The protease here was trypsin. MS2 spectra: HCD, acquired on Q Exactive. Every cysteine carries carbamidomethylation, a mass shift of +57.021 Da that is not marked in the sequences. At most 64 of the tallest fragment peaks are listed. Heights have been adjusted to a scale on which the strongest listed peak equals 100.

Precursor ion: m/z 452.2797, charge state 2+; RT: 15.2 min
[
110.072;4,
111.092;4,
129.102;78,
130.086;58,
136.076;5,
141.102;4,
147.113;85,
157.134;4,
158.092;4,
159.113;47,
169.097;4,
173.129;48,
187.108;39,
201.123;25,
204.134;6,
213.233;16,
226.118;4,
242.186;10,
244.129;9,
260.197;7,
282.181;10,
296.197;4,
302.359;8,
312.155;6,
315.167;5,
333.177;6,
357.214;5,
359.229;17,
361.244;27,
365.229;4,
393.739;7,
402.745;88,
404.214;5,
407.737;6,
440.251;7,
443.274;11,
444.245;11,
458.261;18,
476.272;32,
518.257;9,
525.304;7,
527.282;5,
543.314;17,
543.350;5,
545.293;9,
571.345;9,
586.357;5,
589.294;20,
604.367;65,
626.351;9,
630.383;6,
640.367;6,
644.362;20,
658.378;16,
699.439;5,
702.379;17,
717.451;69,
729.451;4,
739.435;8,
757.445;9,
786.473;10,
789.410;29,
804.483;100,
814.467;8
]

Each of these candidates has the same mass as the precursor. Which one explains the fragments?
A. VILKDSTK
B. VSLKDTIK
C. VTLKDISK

It's B: VSLKDTIK.

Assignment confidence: almost certain, 99%
Marked peaks: y1 (147.113), y2 (260.197), y3 (361.244), y4 (476.272), y5 (604.367), y6 (717.451), y6++ (359.229), y7 (804.483), y7++ (402.745), b2 (187.108), b5 (543.314), b6 (644.362), b7 (757.445), y1-H2O (129.102), y1-NH3 (130.086), y2-H2O (242.186), y4-H2O (458.261), y5-H2O (586.357), y6-H2O (699.439), y7-H2O (786.473), y7-H2O++ (393.739), b2-H2O (169.097), b3-H2O (282.181), b5-H2O (525.304), b6-H2O (626.351), b7-H2O (739.435), a2 (159.113), a7 (729.451), precursor-H2O++ (443.274), int. SL-CO (173.129), int. SL (201.123), int. KD (244.129), int. LKD (357.214), int. SLKD (444.245)